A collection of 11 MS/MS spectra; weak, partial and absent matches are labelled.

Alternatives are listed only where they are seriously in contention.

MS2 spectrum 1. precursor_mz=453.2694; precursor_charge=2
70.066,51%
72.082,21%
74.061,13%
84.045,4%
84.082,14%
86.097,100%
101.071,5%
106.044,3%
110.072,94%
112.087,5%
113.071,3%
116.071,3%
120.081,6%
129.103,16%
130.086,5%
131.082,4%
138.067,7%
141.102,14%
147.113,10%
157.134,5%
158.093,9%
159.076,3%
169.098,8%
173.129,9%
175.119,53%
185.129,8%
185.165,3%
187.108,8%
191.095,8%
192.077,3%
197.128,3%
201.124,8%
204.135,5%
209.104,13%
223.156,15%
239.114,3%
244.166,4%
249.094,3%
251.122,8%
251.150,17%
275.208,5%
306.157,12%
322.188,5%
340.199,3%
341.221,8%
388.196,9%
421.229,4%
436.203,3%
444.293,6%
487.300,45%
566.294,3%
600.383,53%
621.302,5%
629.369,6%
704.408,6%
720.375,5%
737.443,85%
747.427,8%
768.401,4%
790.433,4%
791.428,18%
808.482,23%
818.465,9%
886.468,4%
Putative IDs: {"PAHLAQLR": "50%"}
What each peak is: 70.066 (imm(P)), 84.045 (imm(Q-NH3)), 86.097 (imm(L/I)), 101.071 (imm(Q)), 110.072 (imm(H)), 112.087 (imm(R-NH3)), 141.102 (a2), 157.134 (internal LA-CO), 158.093 (y1-NH3), 169.098 (b2), 175.119 (y1), 185.129 (internal LA), 209.104 (internal AH), 223.156 (internal HL-CO), 251.150 (internal HL), 306.157 (b3), 322.188 (internal AHL), 487.300 (y4), 600.383 (y5), 737.443 (y6), 808.482 (y7)

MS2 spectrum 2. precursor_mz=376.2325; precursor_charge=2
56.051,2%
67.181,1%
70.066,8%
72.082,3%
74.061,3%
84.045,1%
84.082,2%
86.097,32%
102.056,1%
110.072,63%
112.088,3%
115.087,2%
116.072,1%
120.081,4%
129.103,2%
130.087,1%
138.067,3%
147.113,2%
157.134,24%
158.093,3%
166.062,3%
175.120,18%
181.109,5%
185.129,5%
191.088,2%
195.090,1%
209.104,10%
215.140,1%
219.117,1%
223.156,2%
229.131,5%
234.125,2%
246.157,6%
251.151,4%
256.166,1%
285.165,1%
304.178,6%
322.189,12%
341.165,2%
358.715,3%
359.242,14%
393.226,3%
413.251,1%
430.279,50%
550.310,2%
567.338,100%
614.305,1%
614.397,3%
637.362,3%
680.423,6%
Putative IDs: {"ALHALAR": "95%"}
PTMs: none; Theoretical neutral mass: 750.4501 Da; Backbone bonds with an ion: 6 of 6; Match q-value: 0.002
What each peak is: 86.097 (imm(L/I)), 110.072 (imm(H)), 112.088 (imm(R-NH3)), 157.134 (a2), 158.093 (y1-NH3), 175.120 (y1), 181.109 (internal HA-CO), 185.129 (b2), 209.104 (internal HA), 223.156 (internal LH-CO), 229.131 (y2-NH3), 246.157 (y2), 251.151 (internal LH), 256.166 (internal ALA), 304.178 (b3-H2O), 322.189 (b3), 359.242 (y3), 393.226 (b4), 413.251 (y4-NH3), 430.279 (y4), 550.310 (y5-NH3), 567.338 (y5), 680.423 (y6)

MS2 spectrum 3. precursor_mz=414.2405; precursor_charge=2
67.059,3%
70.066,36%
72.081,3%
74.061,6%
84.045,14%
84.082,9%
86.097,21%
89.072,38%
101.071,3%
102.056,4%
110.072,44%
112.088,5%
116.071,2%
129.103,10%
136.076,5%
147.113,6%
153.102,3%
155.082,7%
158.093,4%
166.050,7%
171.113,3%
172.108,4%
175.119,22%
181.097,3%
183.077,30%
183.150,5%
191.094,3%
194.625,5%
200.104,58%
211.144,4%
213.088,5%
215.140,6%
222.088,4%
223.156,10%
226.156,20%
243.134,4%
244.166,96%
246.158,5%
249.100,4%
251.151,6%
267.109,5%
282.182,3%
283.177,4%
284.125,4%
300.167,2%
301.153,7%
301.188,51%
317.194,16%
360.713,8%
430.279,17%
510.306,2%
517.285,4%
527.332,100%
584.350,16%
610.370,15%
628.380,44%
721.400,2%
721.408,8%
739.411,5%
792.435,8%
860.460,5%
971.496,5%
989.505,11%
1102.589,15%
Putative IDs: {"AQTPLAAR": "98%"}
PTMs: none; Theoretical neutral mass: 826.4661 Da; Backbone bonds with an ion: 6 of 7; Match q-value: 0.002
What each peak is: 70.066 (imm(P)), 74.061 (imm(T)), 84.045 (imm(Q-NH3)), 86.097 (imm(L/I)), 101.071 (imm(Q)), 112.088 (imm(R-NH3)), 158.093 (y1-NH3), 172.108 (a2), 175.119 (y1), 183.077 (b2-NH3), 183.150 (internal PL-CO), 200.104 (b2), 211.144 (internal PL), 246.158 (y2), 282.182 (internal PLA), 284.125 (b3-NH3), 300.167 (y3-NH3), 301.153 (b3), 317.194 (y3), 430.279 (y4), 510.306 (y5-NH3), 527.332 (y5), 610.370 (y6-H2O), 628.380 (y6), 739.411 (y7-NH3)

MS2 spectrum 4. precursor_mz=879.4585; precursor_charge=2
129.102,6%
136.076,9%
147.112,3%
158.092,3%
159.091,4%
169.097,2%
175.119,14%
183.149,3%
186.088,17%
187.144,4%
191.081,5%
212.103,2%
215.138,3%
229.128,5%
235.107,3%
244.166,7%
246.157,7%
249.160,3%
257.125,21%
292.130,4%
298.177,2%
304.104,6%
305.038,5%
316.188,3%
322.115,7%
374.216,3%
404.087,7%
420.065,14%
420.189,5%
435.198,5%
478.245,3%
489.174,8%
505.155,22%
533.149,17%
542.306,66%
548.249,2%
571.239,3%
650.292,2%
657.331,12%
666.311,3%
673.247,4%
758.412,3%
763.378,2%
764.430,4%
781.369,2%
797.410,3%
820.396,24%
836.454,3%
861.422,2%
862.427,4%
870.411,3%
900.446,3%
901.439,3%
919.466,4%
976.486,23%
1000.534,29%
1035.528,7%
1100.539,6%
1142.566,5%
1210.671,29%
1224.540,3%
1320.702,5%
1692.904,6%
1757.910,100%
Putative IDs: no confident match

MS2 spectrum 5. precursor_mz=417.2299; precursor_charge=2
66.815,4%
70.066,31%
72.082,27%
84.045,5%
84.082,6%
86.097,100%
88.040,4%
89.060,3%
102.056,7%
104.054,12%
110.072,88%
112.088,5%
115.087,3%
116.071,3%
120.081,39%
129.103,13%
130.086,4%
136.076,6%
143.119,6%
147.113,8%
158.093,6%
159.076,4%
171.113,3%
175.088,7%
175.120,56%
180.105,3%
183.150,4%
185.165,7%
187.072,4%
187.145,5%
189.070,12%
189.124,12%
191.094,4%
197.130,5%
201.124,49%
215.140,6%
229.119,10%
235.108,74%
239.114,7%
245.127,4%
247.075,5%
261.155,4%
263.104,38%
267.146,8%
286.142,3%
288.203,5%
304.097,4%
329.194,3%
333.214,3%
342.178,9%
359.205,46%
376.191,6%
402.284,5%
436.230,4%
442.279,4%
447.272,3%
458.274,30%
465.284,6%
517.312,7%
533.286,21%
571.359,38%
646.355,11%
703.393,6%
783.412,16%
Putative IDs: {"DFLVPSR": "50%"}
What each peak is: 70.066 (imm(P)), 72.082 (imm(V)), 86.097 (imm(L/I)), 88.040 (a1), 112.088 (imm(R-NH3)), 120.081 (imm(F)), 158.093 (y1-NH3), 175.120 (y1), 197.130 (internal VP), 235.108 (a2), 245.127 (y2-NH3), 263.104 (b2), 342.178 (y3-NH3), 359.205 (y3), 376.191 (b3), 458.274 (y4), 571.359 (y5)

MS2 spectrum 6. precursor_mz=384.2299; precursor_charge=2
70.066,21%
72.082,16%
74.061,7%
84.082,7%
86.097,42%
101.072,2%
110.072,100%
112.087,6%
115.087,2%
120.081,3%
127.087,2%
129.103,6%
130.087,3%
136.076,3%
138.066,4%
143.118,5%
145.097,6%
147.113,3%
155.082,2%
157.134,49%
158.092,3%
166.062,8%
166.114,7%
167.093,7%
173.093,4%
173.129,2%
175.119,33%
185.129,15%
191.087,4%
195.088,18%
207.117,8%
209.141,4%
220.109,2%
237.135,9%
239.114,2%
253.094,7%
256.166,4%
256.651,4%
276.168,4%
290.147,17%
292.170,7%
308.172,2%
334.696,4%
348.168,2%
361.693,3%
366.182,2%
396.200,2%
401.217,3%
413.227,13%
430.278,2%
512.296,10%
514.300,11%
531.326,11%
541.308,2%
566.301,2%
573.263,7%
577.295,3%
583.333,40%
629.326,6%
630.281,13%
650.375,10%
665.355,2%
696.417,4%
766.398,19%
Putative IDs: {"AIAVHTR": "90%"}
PTMs: none; Theoretical neutral mass: 766.4450 Da; Backbone bonds with an ion: 6 of 6; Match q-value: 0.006
What each peak is: 72.082 (imm(V)), 74.061 (imm(T)), 86.097 (imm(L/I)), 110.072 (imm(H)), 112.087 (imm(R-NH3)), 157.134 (a2), 158.092 (y1-NH3), 175.119 (y1), 185.129 (b2), 209.141 (internal VH-CO), 237.135 (internal VH), 239.114 (internal HT), 256.166 (b3), 256.651 (y4++), 276.168 (y2), 292.170 (y5++), 308.172 (internal AVH), 396.200 (y3-NH3), 413.227 (y3), 512.296 (y4), 566.301 (y5-NH3), 583.333 (y5), 696.417 (y6)

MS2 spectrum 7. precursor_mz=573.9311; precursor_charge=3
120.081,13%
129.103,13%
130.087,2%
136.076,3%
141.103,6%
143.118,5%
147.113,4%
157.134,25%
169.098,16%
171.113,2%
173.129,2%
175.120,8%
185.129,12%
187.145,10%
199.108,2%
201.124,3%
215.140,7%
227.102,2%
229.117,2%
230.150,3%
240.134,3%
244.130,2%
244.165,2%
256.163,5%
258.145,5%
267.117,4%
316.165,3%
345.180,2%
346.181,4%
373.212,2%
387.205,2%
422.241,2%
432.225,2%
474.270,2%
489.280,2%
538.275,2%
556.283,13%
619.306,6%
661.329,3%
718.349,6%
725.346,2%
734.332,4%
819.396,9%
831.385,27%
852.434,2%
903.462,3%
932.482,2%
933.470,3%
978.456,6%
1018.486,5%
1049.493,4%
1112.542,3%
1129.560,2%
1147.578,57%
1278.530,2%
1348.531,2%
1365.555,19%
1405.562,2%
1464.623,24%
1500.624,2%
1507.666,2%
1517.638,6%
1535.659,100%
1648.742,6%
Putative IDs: no confident match

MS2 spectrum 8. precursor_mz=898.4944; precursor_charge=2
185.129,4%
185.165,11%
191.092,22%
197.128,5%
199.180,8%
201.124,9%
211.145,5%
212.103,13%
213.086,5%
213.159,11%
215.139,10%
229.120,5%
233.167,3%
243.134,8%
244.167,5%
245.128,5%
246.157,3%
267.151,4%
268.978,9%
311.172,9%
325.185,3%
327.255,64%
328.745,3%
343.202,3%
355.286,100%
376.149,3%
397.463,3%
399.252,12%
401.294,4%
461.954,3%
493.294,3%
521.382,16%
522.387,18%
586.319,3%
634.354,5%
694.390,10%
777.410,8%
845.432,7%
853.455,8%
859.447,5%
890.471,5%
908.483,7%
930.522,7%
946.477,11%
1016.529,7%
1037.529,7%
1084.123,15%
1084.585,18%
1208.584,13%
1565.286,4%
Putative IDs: unknown

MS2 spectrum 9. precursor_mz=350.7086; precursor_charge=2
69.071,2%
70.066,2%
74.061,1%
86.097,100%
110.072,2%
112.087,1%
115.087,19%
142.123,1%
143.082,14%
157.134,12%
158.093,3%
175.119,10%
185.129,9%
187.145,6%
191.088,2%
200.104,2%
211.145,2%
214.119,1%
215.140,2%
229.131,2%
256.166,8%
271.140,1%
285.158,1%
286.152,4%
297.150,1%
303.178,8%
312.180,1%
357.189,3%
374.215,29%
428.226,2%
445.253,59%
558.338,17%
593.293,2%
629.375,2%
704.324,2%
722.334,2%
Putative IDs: {"AAIAAGAR": "95%"}
PTMs: none; Theoretical neutral mass: 699.4028 Da; Backbone bonds with an ion: 6 of 7; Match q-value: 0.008
What each peak is: 86.097 (imm(L/I)), 112.087 (imm(R-NH3)), 115.087 (a2), 143.082 (b2), 157.134 (internal AI-CO), 158.093 (y1-NH3), 175.119 (y1), 185.129 (internal AI), 200.104 (internal AAG), 229.131 (y2-NH3), 256.166 (b3), 271.140 (internal AAGA), 286.152 (y3-NH3), 303.178 (y3), 357.189 (y4-NH3), 374.215 (y4), 428.226 (y5-NH3), 445.253 (y5), 558.338 (y6), 629.375 (y7)

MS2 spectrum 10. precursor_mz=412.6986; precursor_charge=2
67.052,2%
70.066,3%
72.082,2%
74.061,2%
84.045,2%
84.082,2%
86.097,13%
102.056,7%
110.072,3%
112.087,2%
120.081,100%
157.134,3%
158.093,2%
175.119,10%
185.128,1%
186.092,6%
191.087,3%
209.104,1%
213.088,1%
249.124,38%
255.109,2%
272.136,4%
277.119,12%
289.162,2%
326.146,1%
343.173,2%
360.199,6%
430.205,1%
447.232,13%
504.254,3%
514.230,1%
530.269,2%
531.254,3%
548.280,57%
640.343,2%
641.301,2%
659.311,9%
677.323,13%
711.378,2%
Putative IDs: {"FETSANR": "99%"}
PTMs: none; Theoretical neutral mass: 823.3824 Da; Backbone bonds with an ion: 6 of 6; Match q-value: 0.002
What each peak is: 74.061 (imm(T)), 84.045 (imm(E-H2O)), 102.056 (imm(E)), 112.087 (imm(R-NH3)), 120.081 (imm(F)), 158.093 (y1-NH3), 175.119 (y1), 249.124 (a2), 272.136 (y2-NH3), 277.119 (b2), 289.162 (y2), 343.173 (y3-NH3), 360.199 (y3), 430.205 (y4-NH3), 447.232 (y4), 530.269 (y5-H2O), 531.254 (y5-NH3), 548.280 (y5), 659.311 (y6-H2O), 677.323 (y6)

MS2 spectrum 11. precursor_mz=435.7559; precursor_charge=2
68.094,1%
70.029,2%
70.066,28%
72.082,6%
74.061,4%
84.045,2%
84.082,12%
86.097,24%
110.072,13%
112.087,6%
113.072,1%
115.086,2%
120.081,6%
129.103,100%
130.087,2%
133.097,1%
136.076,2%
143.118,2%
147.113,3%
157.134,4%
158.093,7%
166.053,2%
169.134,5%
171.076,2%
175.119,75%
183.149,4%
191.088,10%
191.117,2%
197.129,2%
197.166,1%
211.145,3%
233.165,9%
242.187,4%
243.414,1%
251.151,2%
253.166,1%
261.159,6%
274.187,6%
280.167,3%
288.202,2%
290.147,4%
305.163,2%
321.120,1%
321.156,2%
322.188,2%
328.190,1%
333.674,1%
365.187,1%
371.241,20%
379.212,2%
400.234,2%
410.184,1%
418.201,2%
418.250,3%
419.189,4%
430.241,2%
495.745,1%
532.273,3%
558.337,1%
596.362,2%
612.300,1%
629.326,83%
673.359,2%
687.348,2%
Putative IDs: unknown

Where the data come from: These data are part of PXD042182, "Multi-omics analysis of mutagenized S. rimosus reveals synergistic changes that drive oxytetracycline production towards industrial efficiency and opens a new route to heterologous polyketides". Sample: Streptomyces rimosus subsp. rimosus. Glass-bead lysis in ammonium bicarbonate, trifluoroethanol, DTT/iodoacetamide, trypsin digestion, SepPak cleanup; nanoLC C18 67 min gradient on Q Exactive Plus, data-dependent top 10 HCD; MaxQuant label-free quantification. The digestion used trypsin. Note that fragments of known charge are reported as if singly charged.